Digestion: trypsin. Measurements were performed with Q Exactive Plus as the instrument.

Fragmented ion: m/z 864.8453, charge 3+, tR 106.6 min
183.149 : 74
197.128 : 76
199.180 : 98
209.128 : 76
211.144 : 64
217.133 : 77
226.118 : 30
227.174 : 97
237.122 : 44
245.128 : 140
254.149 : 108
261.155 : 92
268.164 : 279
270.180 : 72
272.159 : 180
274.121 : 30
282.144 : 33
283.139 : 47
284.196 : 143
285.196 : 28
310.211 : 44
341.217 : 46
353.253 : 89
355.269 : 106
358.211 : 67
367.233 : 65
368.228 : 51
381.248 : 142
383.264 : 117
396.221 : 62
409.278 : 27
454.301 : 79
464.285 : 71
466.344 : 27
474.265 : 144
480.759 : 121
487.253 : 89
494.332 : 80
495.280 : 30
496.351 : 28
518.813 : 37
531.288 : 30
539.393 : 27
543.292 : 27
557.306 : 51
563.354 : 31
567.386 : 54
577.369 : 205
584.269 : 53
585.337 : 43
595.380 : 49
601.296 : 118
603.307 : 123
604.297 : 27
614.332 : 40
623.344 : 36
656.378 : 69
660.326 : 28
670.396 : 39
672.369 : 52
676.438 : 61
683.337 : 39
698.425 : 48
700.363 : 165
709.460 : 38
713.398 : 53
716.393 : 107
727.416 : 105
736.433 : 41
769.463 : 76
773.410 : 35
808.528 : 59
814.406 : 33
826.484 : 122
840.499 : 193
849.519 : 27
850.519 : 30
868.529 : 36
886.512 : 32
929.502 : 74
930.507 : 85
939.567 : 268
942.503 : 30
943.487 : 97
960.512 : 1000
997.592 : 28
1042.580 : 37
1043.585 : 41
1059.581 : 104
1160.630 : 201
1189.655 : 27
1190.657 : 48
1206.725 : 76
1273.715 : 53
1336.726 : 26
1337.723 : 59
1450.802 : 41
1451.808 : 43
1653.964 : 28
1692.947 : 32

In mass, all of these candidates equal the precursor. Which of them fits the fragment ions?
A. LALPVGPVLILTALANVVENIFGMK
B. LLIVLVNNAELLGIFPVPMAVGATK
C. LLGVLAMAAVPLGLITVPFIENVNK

Candidate C, LLGVLAMAAVPLGLITVPFIENVNK. Looking at matched b and y ions, we get 1 for A, 1 for B and 20 for C.

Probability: 0.99
Fragment assignments:
183.149: int(PL-CO)
197.128: int(VP)
199.180: a2
211.144: int(PL)
217.133: int(PF-CO)
227.174: b2
245.128: int(PF)
261.155: y2
268.164: int(AVP)
270.180: int(LGV)
274.121: int(AMA)
284.196: b3
310.211: int(VPL)
341.217: int(GVLA)
355.269: a4
358.211: int(PFI)
367.233: int(VPLG)
381.248: int(AVPL)
383.264: b4
474.265: y4
480.759: y8^2
487.253: int(PFIE)
494.332: int(PLGLI)
496.351: b5
539.393: a6
567.386: b6
595.380: int(PLGLIT)
601.296: int(PFIEN)
603.307: y5
698.425: b7
700.363: int(PFIENV)
716.393: y6
769.463: b8
840.499: b9
939.567: b10
942.503: y8-H2O
943.487: y8-NH3
960.512: y8
1059.581: y9
1160.630: y10
1206.725: b13
1273.715: y11
1653.964: y15